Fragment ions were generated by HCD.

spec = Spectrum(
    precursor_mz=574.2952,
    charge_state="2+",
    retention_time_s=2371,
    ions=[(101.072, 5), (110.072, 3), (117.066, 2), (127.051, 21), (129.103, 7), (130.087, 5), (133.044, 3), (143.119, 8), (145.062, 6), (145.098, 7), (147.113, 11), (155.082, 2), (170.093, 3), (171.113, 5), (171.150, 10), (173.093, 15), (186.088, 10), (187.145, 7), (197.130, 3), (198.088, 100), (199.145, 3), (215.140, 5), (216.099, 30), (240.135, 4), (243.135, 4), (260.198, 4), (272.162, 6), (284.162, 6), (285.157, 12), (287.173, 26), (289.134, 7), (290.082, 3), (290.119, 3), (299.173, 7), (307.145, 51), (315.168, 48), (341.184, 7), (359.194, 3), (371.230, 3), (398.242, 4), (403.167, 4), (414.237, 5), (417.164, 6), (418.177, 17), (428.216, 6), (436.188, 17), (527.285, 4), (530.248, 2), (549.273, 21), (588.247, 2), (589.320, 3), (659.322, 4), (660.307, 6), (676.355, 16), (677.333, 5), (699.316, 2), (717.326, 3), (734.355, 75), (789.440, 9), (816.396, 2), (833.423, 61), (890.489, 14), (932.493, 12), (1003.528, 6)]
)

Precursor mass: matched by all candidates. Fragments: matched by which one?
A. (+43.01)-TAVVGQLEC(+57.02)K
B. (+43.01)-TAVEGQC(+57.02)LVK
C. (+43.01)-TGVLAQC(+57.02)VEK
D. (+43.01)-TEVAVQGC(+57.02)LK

Option: A; peptide: (+43.01)-TAVVGQLEC(+57.02)K. In terms of matched b and y ions, the counts are 13 for A, 7 for B, 5 for C and 4 for D.

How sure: confident, 99%
Explained peaks: imm. Q at 101.072; a1 at 117.066; y1-H2O at 129.103; y1-NH3 at 130.087; imm. C(cam) at 133.044; internal AV-CO at 143.119; b1 at 145.062; y1 at 147.113; internal AV at 171.113; internal VV-CO at 171.150; internal GQ at 186.088; b2-H2O at 198.088; internal VV at 199.145; internal LE-CO at 215.140; b2 at 216.099; internal LE at 243.135; internal VGQ at 285.157; a3 at 287.173; y2-H2O at 289.134; internal EC(+57.02) at 290.082; y2-NH3 at 290.119; internal GQL at 299.173; y2 at 307.145; b3 at 315.168; internal VGQL at 398.242; internal LEC(+57.02) at 403.167; b4 at 414.237; y3-H2O at 418.177; internal GQLE at 428.216; y3 at 436.188; y4 at 549.273; y5-H2O at 659.322; y5-NH3 at 660.307; y5 at 677.333; y6-NH3 at 717.326; y6 at 734.355; y7-NH3 at 816.396; y7 at 833.423; y8 at 932.493; y9 at 1003.528